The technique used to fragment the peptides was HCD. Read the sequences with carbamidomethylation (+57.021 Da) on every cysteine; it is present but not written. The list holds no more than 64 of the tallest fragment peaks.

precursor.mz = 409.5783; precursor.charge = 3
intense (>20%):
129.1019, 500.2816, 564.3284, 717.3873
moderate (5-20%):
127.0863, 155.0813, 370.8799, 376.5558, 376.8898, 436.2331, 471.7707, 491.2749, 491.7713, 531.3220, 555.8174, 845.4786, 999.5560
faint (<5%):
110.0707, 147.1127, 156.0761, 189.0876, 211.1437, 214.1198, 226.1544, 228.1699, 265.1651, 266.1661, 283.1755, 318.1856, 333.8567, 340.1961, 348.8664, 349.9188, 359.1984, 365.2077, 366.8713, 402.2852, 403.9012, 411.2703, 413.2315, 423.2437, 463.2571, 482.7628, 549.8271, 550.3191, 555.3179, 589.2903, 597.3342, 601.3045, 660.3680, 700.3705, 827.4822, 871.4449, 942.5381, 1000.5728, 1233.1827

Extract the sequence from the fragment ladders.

The 3+ precursor at m/z 409.5783 corresponds to a neutral mass of 1225.713 Da.

y ions, from the C-terminus, starting at water plus a proton (19.018):
y1 147.1127: +128.0949 = K
y3 402.2852: +255.1725 = tentatively R + V, order unknown
y4 531.3220: +129.0368 = E
y5 660.3680: +129.0460 = E
y6 717.3873: +57.0193 = G
y7 845.4786: +128.0913 = K
y8 942.5381: +97.0595 = P
y9 999.5560: +57.0179 = G
The gap from the last y ion to the whole peptide (MH+) is 227.16, which corresponds to tentatively K + V, order unknown

From these steps alone: [gap 227.16]GPKGEE[gap 255.1725]K.

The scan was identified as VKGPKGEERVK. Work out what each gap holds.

Gap 227.16 -> VK (227.163)
Gap 255.1725 -> RV (255.170)
Peptide mass: 1225.714 Da (calculated).

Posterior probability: 0.99
Peak annotations: 127.09 [int. GP-CO], 129.10 [y1-H2O], 147.11 [y1], 155.08 [int. GP], 211.14 [b2-NH3], 226.15 [int. PK], 228.17 [b2], 266.17 [y4(2+)], 283.18 [int. KGP], 333.86 [y9(3+)], 340.20 [b7-NH3(2+)], 359.20 [y6(2+)], 376.56 [y10(3+)], 376.89 [y10(3+)+i], 402.29 [y3], 403.90 [precursor-NH3(3+)], 411.27 [int. KGPK], 413.23 [b8(2+)], 423.24 [y7(2+)], 463.26 [y8-NH3(2+)], 471.77 [y8(2+)], 482.76 [b9-NH3(2+)], 491.27 [b9(2+)], 491.77 [y9-NH3(2+)], 500.28 [y9(2+)], 531.32 [y4], 555.32 [y10-H2O(2+)], 555.82 [y10-NH3(2+)], 564.33 [y10(2+)], 660.37 [y5], 700.37 [y6-NH3], 717.39 [y6], 827.48 [y7-H2O], 845.48 [y7], 942.54 [y8], 999.56 [y9]